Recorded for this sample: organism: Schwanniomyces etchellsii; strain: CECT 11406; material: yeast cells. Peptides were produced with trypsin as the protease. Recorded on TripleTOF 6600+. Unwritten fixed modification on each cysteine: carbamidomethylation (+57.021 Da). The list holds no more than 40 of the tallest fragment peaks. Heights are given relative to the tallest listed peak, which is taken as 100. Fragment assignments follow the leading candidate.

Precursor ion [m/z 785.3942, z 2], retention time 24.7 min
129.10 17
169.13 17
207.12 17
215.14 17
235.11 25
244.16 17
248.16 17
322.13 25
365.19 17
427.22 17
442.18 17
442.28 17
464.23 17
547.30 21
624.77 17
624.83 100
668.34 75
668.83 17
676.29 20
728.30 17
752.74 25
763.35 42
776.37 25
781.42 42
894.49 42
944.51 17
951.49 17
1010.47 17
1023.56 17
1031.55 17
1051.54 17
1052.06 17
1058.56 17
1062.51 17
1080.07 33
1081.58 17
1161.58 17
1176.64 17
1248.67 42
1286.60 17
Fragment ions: 129.10 is y1-H2O, 235.11 is b2, 248.16 is y2, 624.83 is y11(2+), 668.34 is y12(2+), 676.29 is b6, 781.42 is y7, 894.49 is y8, 1023.56 is y9, 1248.67 is y11
Best hit: SFSPQEISSM[Oxidation]VLTK
Estimated probability: 0.90
Elemental formula: C68H112N16O24S | Explained intensity: 41% | Observed mass: 1568.774 Da